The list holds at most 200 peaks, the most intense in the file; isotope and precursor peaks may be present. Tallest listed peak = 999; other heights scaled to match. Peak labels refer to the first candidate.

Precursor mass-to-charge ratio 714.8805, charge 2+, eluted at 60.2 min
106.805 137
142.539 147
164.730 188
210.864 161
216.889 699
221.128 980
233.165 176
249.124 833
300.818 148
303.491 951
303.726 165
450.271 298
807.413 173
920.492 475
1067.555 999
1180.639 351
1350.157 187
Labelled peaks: 450.271 y4; 920.492 y8; 1067.555 y9 +F; 1180.639 y10 +I; 249.124 b2 +TF; 221.128 a2
Candidate sequences: {"TFIFNNLEFVGK": "90%"}
PTMs: none
Elemental formula: C69H101N15O18
Calculated mass: 1427.7449 Da
Explained intensity: 56%
Cleavages seen: 4 of 11
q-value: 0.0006
Organism: Drosophila melanogaster
Observed mass: 1427.746 Da
Stretches of unproven order: T1-F2, N5-E8, F9-K12

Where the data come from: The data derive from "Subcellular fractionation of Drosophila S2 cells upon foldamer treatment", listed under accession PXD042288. The origin of the sample is Drosophila melanogaster. Cells were separated with a subcellular protein fractionation kit with an adapted MNase step, then digested by iST with SP3. Peptides were run on nanoLC C18 with a 50-min gradient and DDA on a Q Exactive HF or Orbitrap Exploris 480. The peptides come from proteins digested with trypsin. Instrument = Q Exactive HF; fragmentation = HCD.